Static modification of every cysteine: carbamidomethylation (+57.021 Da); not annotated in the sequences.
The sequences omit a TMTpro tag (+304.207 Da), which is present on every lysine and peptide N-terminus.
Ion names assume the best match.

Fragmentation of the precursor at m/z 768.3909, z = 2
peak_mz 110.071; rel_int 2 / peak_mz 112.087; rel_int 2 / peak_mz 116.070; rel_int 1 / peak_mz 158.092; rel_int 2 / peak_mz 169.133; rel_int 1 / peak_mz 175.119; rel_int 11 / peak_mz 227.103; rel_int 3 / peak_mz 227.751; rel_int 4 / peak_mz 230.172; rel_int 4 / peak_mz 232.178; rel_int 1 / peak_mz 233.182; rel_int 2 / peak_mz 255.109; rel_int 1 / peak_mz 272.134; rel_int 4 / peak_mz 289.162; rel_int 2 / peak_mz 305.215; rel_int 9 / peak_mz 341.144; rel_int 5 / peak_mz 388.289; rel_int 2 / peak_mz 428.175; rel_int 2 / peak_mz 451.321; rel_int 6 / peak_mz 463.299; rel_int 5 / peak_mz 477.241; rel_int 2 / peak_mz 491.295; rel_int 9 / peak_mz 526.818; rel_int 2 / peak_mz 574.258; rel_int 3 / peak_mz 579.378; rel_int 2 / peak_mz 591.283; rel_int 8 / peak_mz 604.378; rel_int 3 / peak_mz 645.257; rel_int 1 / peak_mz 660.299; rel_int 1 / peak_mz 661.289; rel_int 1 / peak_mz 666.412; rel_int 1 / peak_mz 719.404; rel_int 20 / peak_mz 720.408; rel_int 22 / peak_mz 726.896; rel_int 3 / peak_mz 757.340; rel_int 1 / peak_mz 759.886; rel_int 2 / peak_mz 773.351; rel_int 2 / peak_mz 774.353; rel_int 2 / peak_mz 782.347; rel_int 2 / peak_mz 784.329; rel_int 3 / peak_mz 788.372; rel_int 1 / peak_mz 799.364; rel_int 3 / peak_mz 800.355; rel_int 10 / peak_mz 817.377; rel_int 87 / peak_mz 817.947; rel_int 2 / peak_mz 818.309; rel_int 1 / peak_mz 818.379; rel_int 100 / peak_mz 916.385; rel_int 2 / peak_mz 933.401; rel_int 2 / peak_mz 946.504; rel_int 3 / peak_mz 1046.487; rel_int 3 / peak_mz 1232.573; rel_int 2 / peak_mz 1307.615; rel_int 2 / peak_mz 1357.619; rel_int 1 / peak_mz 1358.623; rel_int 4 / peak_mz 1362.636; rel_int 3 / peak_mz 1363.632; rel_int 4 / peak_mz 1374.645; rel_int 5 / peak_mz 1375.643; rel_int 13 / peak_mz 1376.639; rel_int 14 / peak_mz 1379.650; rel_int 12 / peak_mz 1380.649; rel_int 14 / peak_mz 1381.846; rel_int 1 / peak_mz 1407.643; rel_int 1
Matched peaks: 175.119 = y1 +R, 289.162 = y2 +N, 477.241 = y4 +ST, 591.283 = y5 +N, 817.377 = y7 +PE, 491.295 = b1 +W, 604.378 = b2 +L, 719.404 = b3 +D, 158.092 = y1-NH3, 272.134 = y2-NH3, 574.258 = y5-NH3, 799.364 = y7-H2O, 800.355 = y7-NH3, 463.299 = a1, 759.886 = precursor-NH3++, 341.144 = int(PEN), 428.175 = int(PENS), 112.087 = Imm-R-NH3, 305.215 = tag ion
Candidate: WLDPENSTNR (prob. 99%)
PTMs: only the fixed ones | Formula: C60[13C]7H103N17[15N]2O22 | Monoisotopic mass: 1534.7701 Da | Precursor mass error: -1.8 ppm | Share of listed intensity explained: 42% | Backbone bonds with an ion: 7 of 9

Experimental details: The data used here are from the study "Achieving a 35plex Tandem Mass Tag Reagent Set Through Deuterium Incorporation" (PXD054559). Sampled organism(s): Homo sapiens. Recorded for this sample: material: cells. For digestion, trypsin was used. The technique used to fragment the peptides was HCD.